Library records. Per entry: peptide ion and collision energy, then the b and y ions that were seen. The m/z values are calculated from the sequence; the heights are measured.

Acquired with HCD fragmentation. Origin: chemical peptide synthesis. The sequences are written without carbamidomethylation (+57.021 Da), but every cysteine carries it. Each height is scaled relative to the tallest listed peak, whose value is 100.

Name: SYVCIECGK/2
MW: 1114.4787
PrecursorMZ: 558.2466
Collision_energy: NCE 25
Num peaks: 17
147.113 1 y1
204.134 3 y2
251.103 76 b2
350.171 17 b3
364.165 11 y3
383.665 8 y6++
433.199 45 y7++
493.208 19 y4
510.202 5 b4
514.731 5 y8++
606.292 29 y5
623.286 2 b5
752.328 1 b6
766.322 100 y6
865.391 83 y7
969.380 1 b8
1028.454 1 y8

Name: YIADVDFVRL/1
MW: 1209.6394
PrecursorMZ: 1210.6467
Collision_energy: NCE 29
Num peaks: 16
277.155 5 b2
288.203 4 y2
348.192 2 b3
387.271 4 y3
463.219 7 b4
534.340 86 y4
562.287 4 b5
649.367 6 y5
677.314 7 b6
748.435 100 y6
824.383 6 b7
863.462 5 y7
923.451 3 b8
934.499 3 y8
1047.583 1 y9
1079.552 15 b9

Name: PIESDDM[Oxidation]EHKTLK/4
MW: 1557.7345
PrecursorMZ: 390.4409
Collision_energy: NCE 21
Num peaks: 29
147.113 13 y1
181.126 2 y3++
209.471 3 y5+++
211.144 31 b2
245.173 14 y4++
260.197 7 y2
301.497 24 y7+++
313.703 20 y5++
339.839 60 y8+++
340.187 50 b3
361.245 12 y3
378.182 7 y9+++
378.224 19 y6++
407.192 4 y10+++
427.219 38 b4
450.206 5 y11+++
451.742 59 y7++
471.550 5 b12+++
487.901 13 y12+++
489.340 6 y4
509.255 100 y8++
535.708 3 b9++
542.246 48 b5
566.769 32 y9++
610.285 30 y10++
626.398 5 y5
657.273 22 b6
674.806 16 y11++
755.441 3 y6

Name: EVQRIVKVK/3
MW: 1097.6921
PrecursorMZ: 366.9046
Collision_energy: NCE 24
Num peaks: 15
147.113 17 y1
187.642 1 y3++
229.118 4 b2
237.176 4 y4++
246.181 18 y2
257.143 1 b4++
293.718 2 y5++
313.685 1 b5++
371.769 60 y6++
374.276 49 y3
435.798 100 y7++
473.345 35 y4
476.801 22 b8++
485.332 22 y8++
586.429 7 y5

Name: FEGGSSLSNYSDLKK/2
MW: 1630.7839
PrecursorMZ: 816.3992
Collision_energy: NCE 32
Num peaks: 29
147.113 14 y1
275.208 20 y2
277.118 59 b2
334.140 14 b3
388.292 22 y3
391.161 6 b4
477.748 1 y8++
478.193 4 b5
503.319 11 y4
534.290 3 y9++
577.806 5 y10++
590.351 27 y5
621.322 5 y11++
649.833 7 y12++
678.344 50 y13++
742.865 18 y14++
753.414 19 y6
765.341 3 b8
867.457 30 y7
879.384 1 b9
954.489 100 y8
1042.448 2 b10
1067.573 32 y9
1154.605 41 y10
1241.637 20 y11
1244.507 2 b12
1298.659 12 y12
1355.680 67 y13
1484.723 3 y14

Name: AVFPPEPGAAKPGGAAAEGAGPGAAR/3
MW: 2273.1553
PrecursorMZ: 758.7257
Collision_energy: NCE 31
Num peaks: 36
171.113 27 b2
175.119 5 y1
236.137 1 y5++
246.156 1 y2
264.648 2 y6++
300.167 6 y7++
318.181 15 b3
374.215 1 y4
415.234 5 b4
471.267 5 y5
528.289 18 y6
599.326 7 y7
605.302 19 y15++
641.329 2 b6
656.347 38 y8
669.350 6 y16++
704.868 4 y17++
740.387 2 y18++
768.898 6 y19++
785.390 20 y9
817.424 100 y20++
856.427 18 y10
873.944 1 b20++
881.945 8 y21++
927.464 9 y11
930.472 68 y22++
978.998 80 y23++
979.492 85 b23++
998.501 3 y12
1052.532 5 y24++
1055.523 2 y13
1112.544 5 y14
1209.597 44 y15
1337.692 3 y16
1408.729 2 y17
1633.840 1 y20

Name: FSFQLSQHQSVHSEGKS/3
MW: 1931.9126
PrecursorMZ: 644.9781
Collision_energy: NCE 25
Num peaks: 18
235.108 5 b2
291.166 1 y3
507.241 2 y5
510.235 1 b4
548.263 2 y10++
552.267 1 b9++
595.783 1 b10++
612.292 3 y11++
623.319 1 b5
645.317 100 b11++
655.808 8 y12++
712.350 10 y13++
776.379 6 y14++
821.884 1 b14++
830.400 1 y8
849.913 11 y15++
893.429 9 y16++
914.442 1 b16++

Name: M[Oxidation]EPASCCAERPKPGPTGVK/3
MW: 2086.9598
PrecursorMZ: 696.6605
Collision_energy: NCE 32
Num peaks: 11
277.085 12 b2
518.817 3 y10++
618.857 3 y12++
655.377 7 y7
778.887 4 y14++
822.403 15 y15++
857.922 14 y16++
880.525 3 y9
906.448 100 y17++
970.969 4 y18++
1036.626 3 y10

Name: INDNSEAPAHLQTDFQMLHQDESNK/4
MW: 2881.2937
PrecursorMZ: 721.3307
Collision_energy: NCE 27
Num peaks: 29
147.113 7 y1
228.134 39 b2
343.161 16 b3
348.188 7 y3
429.191 10 y7++
457.204 7 b4
477.230 15 y4
592.257 12 y5
657.639 9 y16+++
688.817 13 y11++
713.669 51 y18+++
720.316 46 y6
737.348 45 y19+++
780.362 41 y20+++
796.854 7 y13++
809.373 44 y21+++
847.387 37 y22+++
857.375 15 y7
860.883 14 y14++
874.722 14 b23+++
885.729 100 y23+++
891.408 7 b16++
912.737 26 b24+++
917.425 16 y15++
923.744 71 y24+++
970.459 8 y8
1070.000 54 y18++
1105.518 13 y19++
1170.040 8 y20++

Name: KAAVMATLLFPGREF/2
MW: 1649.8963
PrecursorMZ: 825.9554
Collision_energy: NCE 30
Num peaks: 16
166.086 100 y1
200.139 36 b2
271.176 17 b3
370.245 27 b4
501.285 23 b5
572.323 30 b6
605.304 72 y5
752.373 76 y6
865.457 60 y7
899.538 20 b9
978.541 39 y8
1046.607 21 b10
1079.588 70 y9
1150.625 56 y10
1281.666 75 y11
1451.771 20 y13

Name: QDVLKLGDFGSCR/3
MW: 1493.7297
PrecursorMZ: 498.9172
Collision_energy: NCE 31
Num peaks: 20
175.119 8 y1
211.594 4 y3++
240.105 4 y4++
244.093 7 b2
313.639 9 y5++
335.150 9 y2
343.161 3 b3
422.182 25 y3
456.206 1 y8++
479.203 100 y4
520.253 43 y9++
576.795 30 y10++
584.340 1 b5
626.271 41 y5
683.843 8 y12++
741.298 13 y6
798.320 44 y7
869.473 1 b8
911.404 32 y8
1039.499 4 y9

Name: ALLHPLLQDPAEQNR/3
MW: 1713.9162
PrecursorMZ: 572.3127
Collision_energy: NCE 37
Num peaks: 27
175.119 11 y1
185.128 11 b2
289.162 6 y2
298.213 2 b3
323.208 2 b6++
357.680 43 y6++
379.750 2 b7++
415.194 1 y7++
417.220 24 y3
435.271 39 b4
443.779 1 b8++
501.293 1 b9++
532.324 7 b5
546.263 46 y4
549.819 1 b10++
617.300 54 y5
640.833 1 y11++
645.408 27 b6
714.353 100 y6
758.492 17 b7
829.380 10 y7
886.551 3 b8
957.438 1 y8
1001.578 11 b9
1070.522 1 y9
1169.668 1 b11
1280.659 1 y11

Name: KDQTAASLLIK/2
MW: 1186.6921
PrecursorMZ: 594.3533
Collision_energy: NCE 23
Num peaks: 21
147.113 41 y1
244.129 20 b2
260.197 26 y2
372.188 6 b3
373.281 5 y3
408.217 6 b8++
464.759 18 b9++
473.235 4 b4
486.365 3 y4
521.301 7 b10++
544.273 9 b5
573.397 8 y5
615.310 7 b6
644.434 18 y6
715.471 21 y7
815.426 20 b8
816.519 22 y8
928.510 50 b9
944.578 34 y9
1041.594 37 b10
1059.604 100 y10